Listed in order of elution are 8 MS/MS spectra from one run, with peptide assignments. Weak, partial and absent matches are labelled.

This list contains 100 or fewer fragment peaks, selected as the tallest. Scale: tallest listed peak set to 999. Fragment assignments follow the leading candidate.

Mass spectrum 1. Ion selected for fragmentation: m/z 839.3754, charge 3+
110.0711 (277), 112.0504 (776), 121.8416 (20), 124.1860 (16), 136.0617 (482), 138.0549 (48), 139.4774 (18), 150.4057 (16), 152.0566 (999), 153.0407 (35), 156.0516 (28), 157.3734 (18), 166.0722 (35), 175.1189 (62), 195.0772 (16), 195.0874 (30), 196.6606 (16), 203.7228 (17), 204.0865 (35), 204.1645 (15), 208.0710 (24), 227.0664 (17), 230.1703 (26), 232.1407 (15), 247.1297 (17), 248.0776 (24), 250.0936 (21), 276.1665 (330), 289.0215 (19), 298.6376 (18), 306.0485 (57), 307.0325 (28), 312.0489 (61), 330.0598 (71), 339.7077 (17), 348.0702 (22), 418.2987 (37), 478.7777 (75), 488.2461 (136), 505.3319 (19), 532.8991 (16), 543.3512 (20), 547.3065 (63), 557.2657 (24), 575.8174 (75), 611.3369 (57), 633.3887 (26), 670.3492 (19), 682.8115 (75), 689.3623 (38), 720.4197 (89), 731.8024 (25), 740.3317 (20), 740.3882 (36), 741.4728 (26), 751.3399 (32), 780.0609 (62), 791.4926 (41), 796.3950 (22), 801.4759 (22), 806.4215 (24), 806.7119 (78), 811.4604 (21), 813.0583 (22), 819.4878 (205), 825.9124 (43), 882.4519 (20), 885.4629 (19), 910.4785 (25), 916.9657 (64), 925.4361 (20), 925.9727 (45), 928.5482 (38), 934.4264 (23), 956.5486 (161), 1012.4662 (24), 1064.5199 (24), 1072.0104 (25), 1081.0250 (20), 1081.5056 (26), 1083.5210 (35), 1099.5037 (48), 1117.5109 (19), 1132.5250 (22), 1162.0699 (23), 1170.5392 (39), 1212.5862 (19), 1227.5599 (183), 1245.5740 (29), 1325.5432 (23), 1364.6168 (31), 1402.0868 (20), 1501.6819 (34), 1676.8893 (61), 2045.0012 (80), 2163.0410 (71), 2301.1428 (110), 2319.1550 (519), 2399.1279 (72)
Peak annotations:
- y1 +R, 175.1189
- y2 +T, 276.1665
- y4 +PD, 488.2461
- b1 +(tmtpro)-L, 418.2987
- b2 +S, 505.3319
- b3 +Q, 633.3887
- b4 +S, 720.4197
- b5 +V, 819.4878
- b6 +H, 956.5486
- b6^2+, 478.7777
- b7^2+ +H, 547.3065
- b8^2+ +G, 575.8174
- b9^2+ +A, 611.3369
- y5-98, 557.2657
- y6-98, 670.3492
- y13-98, 1325.5432
- y14-98^2+, 731.8024
- b5-18, 801.4759
- b11-98^2+, 689.3623
- b14-98^2+, 825.9124
- b15-98^2+, 882.4519
- a5, 791.4926
- a6, 928.5482
- p-98^3+, 806.7119
- H immonium, 110.0711
Plausible peptides:
- (tmtpro)-LSQSVHHGASS(ph)EGSLS(ph)PDTR 55%
- (tmtpro)-LSQSVHHGAS(ph)SEGSLS(ph)PDTR 30%
- (tmtpro)-LSQSVHHGASSEGS(ph)LS(ph)PDTR 15%
From protein: Wiskott-Aldrich syndrome protein family member (Wasf3, M0R7F3); Location: 220-239

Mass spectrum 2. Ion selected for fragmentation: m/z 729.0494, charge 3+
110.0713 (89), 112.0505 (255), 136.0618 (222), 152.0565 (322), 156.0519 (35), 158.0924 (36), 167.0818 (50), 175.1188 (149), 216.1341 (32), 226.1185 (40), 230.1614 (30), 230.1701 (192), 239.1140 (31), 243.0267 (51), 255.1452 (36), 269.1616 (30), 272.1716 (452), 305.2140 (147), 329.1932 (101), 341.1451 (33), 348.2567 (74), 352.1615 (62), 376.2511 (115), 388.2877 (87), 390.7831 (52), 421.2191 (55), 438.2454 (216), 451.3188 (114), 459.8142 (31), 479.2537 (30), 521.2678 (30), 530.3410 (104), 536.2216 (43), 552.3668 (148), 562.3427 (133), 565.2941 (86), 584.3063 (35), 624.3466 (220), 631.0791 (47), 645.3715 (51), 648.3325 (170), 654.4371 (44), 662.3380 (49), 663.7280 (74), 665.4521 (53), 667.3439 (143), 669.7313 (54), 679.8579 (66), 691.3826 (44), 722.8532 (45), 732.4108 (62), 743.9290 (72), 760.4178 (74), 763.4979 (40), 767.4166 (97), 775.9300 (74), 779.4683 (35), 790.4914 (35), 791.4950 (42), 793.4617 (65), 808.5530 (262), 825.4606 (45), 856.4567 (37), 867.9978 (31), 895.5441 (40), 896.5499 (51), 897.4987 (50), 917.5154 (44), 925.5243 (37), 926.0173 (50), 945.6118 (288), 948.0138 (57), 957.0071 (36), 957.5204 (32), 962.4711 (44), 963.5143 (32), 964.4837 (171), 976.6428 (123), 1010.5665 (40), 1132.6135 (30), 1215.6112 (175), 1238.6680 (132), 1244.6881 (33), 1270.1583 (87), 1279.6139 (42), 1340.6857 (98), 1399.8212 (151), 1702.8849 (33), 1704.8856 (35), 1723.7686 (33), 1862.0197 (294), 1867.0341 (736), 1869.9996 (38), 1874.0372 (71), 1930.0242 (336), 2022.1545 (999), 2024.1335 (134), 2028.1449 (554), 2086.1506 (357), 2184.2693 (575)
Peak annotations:
- y1 +R, 175.1188
- y2 +P, 272.1716
- y4 +PS(ph), 536.2216
- b1 +(tmtpro)-A, 376.2511
- b2 +K(tmtpro), 808.5530
- b4 +PA, 976.6428
- b5^2+ +M(ox), 562.3427
- b8^2+ +PQD, 732.4108
- b9^2+ +S, 775.9300
- b10^2+ +V, 825.4606
- y1-17, 158.0924
- y2-17, 255.1452
- y4-98, 438.2454
- y5-98^2+, 269.1616
- y6-98, 624.3466
- y9-98, 964.4837
- y12-98, 1279.6139
- y13-98^2+, 856.4567
- b8-64, 1399.8212
- b9-17^2+, 767.4166
- a1, 348.2567
- internal PQD, 341.1451
- intact tag, 305.2140
Plausible peptides:
- (tmtpro)-AK(tmtpro)PAM(ox)PQDSVPS(ph)PR 99%
Error: +0.2 ppm; From protein: ATP-citrate synthase (Acly, P16638); Location: 469-482

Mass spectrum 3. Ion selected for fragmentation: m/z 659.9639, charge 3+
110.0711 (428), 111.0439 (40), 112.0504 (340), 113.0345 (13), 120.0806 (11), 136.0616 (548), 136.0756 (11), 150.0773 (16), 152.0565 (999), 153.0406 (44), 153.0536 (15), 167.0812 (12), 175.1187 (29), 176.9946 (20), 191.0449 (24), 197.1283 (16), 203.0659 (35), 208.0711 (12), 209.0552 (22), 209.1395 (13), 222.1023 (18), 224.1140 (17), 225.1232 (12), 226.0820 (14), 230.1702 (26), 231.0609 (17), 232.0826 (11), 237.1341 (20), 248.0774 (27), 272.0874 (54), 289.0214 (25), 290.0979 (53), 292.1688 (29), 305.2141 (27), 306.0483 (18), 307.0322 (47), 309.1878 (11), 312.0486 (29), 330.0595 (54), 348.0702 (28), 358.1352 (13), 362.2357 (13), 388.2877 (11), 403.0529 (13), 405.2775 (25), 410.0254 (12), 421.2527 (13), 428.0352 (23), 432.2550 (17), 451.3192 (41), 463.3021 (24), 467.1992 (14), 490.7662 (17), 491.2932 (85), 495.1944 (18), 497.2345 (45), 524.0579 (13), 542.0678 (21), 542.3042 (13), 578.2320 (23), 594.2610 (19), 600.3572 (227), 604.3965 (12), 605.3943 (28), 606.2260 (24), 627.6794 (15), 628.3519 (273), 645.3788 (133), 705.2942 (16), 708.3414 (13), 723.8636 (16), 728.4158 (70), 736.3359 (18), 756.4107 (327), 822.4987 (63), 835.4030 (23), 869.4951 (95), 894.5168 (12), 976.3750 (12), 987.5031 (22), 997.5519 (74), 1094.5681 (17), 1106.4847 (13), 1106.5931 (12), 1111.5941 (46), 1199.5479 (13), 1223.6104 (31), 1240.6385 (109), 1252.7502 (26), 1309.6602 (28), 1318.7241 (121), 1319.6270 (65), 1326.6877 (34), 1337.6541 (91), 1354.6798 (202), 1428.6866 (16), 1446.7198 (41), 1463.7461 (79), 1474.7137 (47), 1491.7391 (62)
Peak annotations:
- b1 +(tmtpro)-W, 491.2932
- b2 +H, 628.3519
- b3 +Q, 756.4107
- b4 +L, 869.4951
- b5 +Q, 997.5519
- b6 +N, 1111.5941
- b7 +E, 1240.6385
- b8 +N, 1354.6798
- b9 +H, 1491.7391
- y2-18, 203.0659
- y3-98, 290.0979
- b5-17^2+, 490.7662
- b6-17, 1094.5681
- b7-17, 1223.6104
- b8-17, 1337.6541
- b9-17, 1474.7137
- a1, 463.3021
- a2, 600.3572
- a3, 728.4158
- a8, 1326.6877
- a9, 1463.7461
- internal NEN, 358.1352
- internal NENH, 495.1944
- H immonium, 110.0711
- intact tag, 305.2141
Plausible peptides:
- (tmtpro)-WHQLQNENHVS(ph)SD 55%
- (tmtpro)-WHQLQNENHVSS(ph)D 40%
From protein: Rabphilin-3A (Rph3a, P47709); Location: 672-684

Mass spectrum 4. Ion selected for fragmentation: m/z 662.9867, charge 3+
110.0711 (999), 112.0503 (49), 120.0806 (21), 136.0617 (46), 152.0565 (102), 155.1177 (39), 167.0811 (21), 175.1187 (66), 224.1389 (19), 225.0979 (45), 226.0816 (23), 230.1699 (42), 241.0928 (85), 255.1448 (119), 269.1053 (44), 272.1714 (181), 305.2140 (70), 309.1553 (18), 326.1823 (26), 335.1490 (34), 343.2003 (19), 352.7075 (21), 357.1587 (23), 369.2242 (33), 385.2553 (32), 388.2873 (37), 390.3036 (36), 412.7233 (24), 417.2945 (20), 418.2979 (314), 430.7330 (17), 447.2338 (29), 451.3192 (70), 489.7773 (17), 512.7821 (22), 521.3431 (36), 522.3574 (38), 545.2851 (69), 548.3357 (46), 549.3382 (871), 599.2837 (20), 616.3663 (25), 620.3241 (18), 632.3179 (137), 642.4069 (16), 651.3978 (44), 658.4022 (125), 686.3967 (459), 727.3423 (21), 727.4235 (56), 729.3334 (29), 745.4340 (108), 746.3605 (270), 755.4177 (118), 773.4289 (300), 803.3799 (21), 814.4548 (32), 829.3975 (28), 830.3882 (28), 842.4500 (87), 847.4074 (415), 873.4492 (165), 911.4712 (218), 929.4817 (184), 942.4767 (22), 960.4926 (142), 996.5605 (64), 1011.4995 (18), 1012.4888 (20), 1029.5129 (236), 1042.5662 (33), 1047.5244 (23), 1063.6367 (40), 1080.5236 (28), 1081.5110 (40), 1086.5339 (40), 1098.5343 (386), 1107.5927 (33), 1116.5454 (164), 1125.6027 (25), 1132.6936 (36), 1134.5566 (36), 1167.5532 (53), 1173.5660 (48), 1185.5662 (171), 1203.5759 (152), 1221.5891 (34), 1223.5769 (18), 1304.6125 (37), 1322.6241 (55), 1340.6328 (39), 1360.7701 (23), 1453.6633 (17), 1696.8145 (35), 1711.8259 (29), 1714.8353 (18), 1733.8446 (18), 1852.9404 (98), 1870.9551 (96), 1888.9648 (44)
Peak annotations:
- y1 +R, 175.1187
- y2 +P, 272.1714
- y3 +I, 385.2553
- y4 +C(cam), 545.2851
- y5 +S, 632.3179
- y6 +N, 746.3605
- y7 +T, 847.4074
- y8 +L, 960.4926
- b1 +(tmtpro)-L, 418.2979
- b2 +M, 549.3382
- b3 +H, 686.3967
- b4 +S, 773.4289
- b5^2+ +S, 430.7330
- y2-17, 255.1448
- y6-17, 729.3334
- y7-18, 829.3975
- y7-17, 830.3882
- y8-18, 942.4767
- y9-98, 1029.5129
- y10-98, 1116.5454
- y11-98, 1203.5759
- y12-98, 1340.6328
- b4-18, 755.4177
- b5-18, 842.4500
- b6-98, 929.4817
- b7-98, 1042.5662
- b8-18, 1223.5769
- a1, 390.3036
- a2, 521.3431
- a3, 658.4022
- a4, 745.4340
- internal HS, 225.0979
- internal MH, 269.1053
- H immonium, 110.0711
- intact tag, 305.2140
Plausible peptides:
- (tmtpro)-LMHSSS(ph)LTNSC(cam)IPR 80%
- (tmtpro)-LMHSS(ph)SLTNSC(cam)IPR 15%

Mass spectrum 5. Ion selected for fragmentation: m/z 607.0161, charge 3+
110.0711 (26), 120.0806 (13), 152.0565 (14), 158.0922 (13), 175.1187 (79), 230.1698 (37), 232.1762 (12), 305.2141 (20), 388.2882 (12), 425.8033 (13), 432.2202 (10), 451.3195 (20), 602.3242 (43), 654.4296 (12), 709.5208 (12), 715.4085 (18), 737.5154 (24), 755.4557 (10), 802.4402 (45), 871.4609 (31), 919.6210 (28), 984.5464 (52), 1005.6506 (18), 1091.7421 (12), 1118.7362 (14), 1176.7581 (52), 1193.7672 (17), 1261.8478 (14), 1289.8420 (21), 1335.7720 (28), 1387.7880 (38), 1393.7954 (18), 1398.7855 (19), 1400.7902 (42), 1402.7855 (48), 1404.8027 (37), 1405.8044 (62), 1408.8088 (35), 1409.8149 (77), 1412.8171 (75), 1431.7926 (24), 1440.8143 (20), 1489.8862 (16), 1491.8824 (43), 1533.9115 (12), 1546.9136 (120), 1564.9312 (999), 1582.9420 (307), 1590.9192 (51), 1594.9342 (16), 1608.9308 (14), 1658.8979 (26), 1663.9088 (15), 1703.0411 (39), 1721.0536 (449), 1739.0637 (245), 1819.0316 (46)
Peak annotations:
- y1 +R, 175.1187
- y3 +QE, 432.2202
- y5 +GI, 602.3242
- y6 +I, 715.4085
- y7 +S, 802.4402
- b1 +(tmtpro)-K(tmtpro), 737.5154
- b2^2+ +L, 425.8033
- y1-17, 158.0922
- y8-98, 871.4609
- y9-98, 984.5464
- b3-98, 919.6210
- b6-98, 1176.7581
- b7-98, 1289.8420
- a1, 709.5208
- p, 1819.0316
- intact tag, 305.2141
Plausible peptides:
- (tmtpro)-K(tmtpro)LS(ph)SIGIQER 90%
Error: +0.2 ppm; From protein: DLG associated protein 4 (Dlgap4, A0A8I6ACV4); Location: 663-672

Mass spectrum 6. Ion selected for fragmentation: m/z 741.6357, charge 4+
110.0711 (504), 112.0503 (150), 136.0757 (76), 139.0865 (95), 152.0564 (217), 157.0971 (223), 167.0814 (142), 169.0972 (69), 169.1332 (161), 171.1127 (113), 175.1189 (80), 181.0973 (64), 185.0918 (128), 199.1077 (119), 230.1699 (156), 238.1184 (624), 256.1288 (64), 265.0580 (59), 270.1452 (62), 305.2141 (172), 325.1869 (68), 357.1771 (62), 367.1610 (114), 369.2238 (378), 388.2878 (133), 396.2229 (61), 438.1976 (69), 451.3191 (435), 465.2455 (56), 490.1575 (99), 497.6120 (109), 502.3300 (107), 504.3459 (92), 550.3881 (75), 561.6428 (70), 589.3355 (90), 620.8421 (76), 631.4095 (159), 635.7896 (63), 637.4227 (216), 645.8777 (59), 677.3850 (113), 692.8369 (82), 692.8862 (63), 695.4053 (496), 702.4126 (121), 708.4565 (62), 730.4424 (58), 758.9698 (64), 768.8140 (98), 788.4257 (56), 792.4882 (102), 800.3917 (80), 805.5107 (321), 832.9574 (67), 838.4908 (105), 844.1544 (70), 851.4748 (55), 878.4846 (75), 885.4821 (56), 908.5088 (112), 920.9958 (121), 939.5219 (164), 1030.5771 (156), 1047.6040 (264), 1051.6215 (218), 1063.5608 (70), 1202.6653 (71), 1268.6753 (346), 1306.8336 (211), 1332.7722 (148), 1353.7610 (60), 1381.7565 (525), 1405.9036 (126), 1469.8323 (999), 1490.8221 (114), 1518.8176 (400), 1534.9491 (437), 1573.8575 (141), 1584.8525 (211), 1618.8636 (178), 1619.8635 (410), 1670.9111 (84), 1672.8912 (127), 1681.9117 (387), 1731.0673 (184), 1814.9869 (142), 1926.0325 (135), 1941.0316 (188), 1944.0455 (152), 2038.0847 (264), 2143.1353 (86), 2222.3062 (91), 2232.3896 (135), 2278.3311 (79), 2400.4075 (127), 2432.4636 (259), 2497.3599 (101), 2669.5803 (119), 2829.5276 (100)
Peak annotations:
- y1 +R, 175.1189
- y3 +PP, 369.2238
- b7, 1051.6215
- b9 +GC(cam), 1268.6753
- b10 +L, 1381.7565
- b11 +H, 1518.8176
- b12 +T, 1619.8635
- b15 +PVQ, 1944.0455
- b18 +AAG, 2143.1353
- y9-98, 851.4748
- b15-18, 1926.0325
- b18-17^2+, 1063.5608
- a10, 1353.7610
- a11, 1490.8221
- internal PVQ, 325.1869
- internal PVQA, 396.2229
- internal PPADG, 438.1976
- H immonium, 110.0711
- intact tag, 305.2141
Plausible peptides:
- (tmtpro)-RPIPPADGC(cam)LHTPVQAAGLATS(ph)PPR 90%
- (tmtpro)-RPIPPADGC(cam)LHTPVQAAGLAT(ph)SPPR 5%
Error: -1.2 ppm; From protein: Phosphatidylinositol 4,5-bisphosphate 5-phosphatase A (Inpp5j, Q9JMC1); Location: 245-269

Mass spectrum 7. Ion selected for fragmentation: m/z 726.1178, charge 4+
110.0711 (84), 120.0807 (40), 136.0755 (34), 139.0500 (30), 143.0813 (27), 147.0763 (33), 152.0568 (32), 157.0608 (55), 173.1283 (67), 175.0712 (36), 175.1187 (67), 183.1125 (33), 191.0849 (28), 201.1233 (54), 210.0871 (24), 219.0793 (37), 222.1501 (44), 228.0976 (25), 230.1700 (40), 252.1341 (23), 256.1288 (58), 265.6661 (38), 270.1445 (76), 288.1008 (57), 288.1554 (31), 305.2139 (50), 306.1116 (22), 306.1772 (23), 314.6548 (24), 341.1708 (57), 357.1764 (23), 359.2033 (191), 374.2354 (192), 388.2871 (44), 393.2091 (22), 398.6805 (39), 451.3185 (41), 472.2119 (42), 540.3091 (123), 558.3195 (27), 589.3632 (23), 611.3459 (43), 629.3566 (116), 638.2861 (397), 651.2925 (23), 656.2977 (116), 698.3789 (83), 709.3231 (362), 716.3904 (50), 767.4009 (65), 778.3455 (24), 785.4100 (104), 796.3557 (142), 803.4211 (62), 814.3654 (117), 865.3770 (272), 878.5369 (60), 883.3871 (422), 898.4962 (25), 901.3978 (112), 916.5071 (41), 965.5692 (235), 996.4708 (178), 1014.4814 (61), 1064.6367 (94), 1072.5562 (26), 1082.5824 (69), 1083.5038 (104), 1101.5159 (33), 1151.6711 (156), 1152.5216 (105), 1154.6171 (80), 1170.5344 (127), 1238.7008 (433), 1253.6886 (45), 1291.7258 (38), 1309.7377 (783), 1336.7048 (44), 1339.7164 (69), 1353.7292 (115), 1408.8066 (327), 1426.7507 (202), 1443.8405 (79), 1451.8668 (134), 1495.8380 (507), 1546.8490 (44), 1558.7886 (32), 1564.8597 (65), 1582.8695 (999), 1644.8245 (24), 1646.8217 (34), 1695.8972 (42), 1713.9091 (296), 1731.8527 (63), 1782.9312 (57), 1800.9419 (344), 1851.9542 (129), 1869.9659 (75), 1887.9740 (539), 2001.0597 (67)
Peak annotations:
- y1 +R, 175.1187
- y3 +PS, 359.2033
- y5 +SK(tmtpro), 878.5369
- y6 +S, 965.5692
- y7 +V, 1064.6367
- y8 +S, 1151.6711
- y9 +S, 1238.7008
- y10 +A, 1309.7377
- y11 +V, 1408.8066
- y12 +S, 1495.8380
- y13 +S, 1582.8695
- y14 +M, 1713.9091
- y15 +S, 1800.9419
- y16 +S, 1887.9740
- y17 +L, 2001.0597
- b1 +(tmtpro)-S(ph), 472.2119
- b3 +PS, 656.2977
- b5 +AS, 814.3654
- b6 +S, 901.3978
- b7 +L, 1014.4814
- b8 +S, 1101.5159
- y9-17^2+, 611.3459
- y10-18, 1291.7258
- y13-18, 1564.8597
- y14-18, 1695.8972
- y15-18, 1782.9312
- y16-18, 1869.9659
- b3-98, 558.3195
- b3-18, 638.2861
- b4-98, 629.3566
- b4-18, 709.3231
- b5-98, 716.3904
- b5-18, 796.3557
- b6-98, 803.4211
- b6-18, 883.3871
- b7-98, 916.5071
- b7-18, 996.4708
- b8-18, 1083.5038
- b9-18, 1170.5344
- internal SS-28, 147.0763
- internal SS-18, 157.0608
- internal SL-28, 173.1283
- internal SS, 175.0712
- internal SL-18, 183.1125
- internal SM-28, 191.0849
- internal SL, 201.1233
- internal SM, 219.0793
- internal PSA, 256.1288
- internal SSL-18, 270.1445
- internal SSM-18, 288.1008
- internal SSL, 288.1554
- internal SSM, 306.1116
- intact tag, 305.2139
Plausible peptides:
- (tmtpro)-S(ph)PSASSLSSMSSVASSVSSK(tmtpro)PSR 99%
Error: -0.9 ppm

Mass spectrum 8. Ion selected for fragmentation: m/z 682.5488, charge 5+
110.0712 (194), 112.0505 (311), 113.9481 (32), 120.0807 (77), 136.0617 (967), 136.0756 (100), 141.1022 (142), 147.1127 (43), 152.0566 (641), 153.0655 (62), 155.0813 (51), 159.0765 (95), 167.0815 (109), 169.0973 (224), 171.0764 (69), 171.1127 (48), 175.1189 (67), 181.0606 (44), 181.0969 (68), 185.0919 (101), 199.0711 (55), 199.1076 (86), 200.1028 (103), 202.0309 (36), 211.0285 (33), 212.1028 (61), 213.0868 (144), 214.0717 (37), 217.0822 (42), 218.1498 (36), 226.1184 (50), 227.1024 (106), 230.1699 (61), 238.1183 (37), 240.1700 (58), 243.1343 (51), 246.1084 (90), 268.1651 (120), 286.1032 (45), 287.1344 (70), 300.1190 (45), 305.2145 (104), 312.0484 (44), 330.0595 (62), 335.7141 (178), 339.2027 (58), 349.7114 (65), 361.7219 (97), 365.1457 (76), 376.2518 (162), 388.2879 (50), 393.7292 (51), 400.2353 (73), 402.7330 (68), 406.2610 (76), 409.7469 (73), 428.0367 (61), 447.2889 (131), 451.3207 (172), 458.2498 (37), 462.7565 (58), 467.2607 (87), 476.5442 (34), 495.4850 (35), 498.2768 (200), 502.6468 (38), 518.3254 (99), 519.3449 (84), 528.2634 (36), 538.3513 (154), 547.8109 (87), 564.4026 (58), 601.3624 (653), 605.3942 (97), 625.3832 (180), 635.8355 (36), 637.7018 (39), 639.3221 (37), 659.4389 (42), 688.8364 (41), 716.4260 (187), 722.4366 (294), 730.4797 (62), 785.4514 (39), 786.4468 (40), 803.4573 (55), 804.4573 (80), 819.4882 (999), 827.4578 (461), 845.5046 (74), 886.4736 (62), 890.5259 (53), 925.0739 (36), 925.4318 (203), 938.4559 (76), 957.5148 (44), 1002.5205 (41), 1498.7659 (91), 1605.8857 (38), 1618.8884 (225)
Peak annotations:
- y1 +K(tmtpro), 451.3207
- y2 +S, 538.3513
- y3 +S, 625.3832
- y4 +P, 722.4366
- y4^2+, 361.7219
- y5 +P, 819.4882
- y6 +A, 890.5259
- b1 +(tmtpro)-A, 376.2518
- b2 +A, 447.2889
- b3 +A, 518.3254
- b6 +T(ph)PE, 925.4318
- b4-98, 601.3624
- b6-98, 827.4578
- internal PAV, 268.1651
- internal TGQ, 287.1344
- internal PDS, 300.1190
- internal PAVA, 339.2027
- internal PAVAQ, 467.2607
- intact tag, 305.2145
Plausible peptides:
- (tmtpro)-AAAT(ph)PEPAVAQPDSTALEGATGQAPPSSK(tmtpro) 90%
Error: -0.9 ppm; From protein: CaM kinase-like vesicle-associated protein (Camkv, Q63092); Location: 459-487

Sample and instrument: The sample was prepared from Rattus norvegicus. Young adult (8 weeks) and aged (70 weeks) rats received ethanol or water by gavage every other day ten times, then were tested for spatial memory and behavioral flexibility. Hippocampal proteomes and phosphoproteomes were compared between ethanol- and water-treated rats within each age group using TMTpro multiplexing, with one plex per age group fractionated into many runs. Experimental condition: material: hippocampus; time: young adult (8 weeks old at start); extract: phosphopeptide enrichment; tmt mix: ethanol gavage and water gavage rats; fraction: 10. The peptides come from proteins digested with trypsin. Instrument used: Q Exactive HF.